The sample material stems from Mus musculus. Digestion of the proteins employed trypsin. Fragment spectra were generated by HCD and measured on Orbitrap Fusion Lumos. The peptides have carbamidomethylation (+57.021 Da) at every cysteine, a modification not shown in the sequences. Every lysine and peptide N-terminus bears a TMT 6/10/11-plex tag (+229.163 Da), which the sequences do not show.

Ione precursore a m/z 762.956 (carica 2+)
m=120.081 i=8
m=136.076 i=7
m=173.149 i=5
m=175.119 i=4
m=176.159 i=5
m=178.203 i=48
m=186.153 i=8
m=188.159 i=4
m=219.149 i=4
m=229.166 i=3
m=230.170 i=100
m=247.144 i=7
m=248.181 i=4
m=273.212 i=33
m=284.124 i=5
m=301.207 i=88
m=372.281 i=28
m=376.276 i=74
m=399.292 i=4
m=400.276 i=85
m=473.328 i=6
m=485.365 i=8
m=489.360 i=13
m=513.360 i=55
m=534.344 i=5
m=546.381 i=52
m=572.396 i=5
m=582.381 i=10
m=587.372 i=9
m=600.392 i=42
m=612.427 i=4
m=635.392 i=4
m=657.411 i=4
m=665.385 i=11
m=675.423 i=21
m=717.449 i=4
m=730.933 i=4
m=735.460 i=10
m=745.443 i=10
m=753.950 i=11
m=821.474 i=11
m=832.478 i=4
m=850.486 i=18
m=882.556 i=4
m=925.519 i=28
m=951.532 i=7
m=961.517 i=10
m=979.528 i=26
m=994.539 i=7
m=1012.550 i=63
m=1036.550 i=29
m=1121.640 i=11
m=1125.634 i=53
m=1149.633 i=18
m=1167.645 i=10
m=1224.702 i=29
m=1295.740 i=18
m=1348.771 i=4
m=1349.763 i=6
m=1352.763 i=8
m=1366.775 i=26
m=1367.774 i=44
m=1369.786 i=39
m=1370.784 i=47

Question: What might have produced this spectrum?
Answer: AVLSYSEGLK [99%]

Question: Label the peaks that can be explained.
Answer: {"imm Y": 136.076, "intact tag": 230.170, "a1": 273.212, "b1": 301.207, "a2": 372.281, "y1": 376.276, "b2": 400.276, "a3": 485.365, "y2": 489.360, "b3": 513.360, "y3": 546.381, "a4": 572.396, "b4-H2O": 582.381, "b4": 600.392, "y4-H2O": 657.411, "y4": 675.423, "b5-H2O": 745.443, "precursor-H2O^2+": 753.950, "b6-H2O": 832.478, "b6": 850.486, "y6": 925.519, "a7": 951.532, "b7-H2O": 961.517, "b7": 979.528, "y7-H2O": 994.539, "y7": 1012.550, "b8": 1036.550, "a9": 1121.640, "y8": 1125.634, "b9": 1149.633, "y9": 1224.702}

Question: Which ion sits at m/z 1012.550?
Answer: m/z 1012.550 is y7: the last 7 residues (SYSEGLK), charge 1+.

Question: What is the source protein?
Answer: Tetratricopeptide repeat protein 4 (Ttc4, Q8R3H9), residues 98 to 107.

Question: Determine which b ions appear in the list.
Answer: b1, b2, b3, b4, b6, b7, b8 and b9.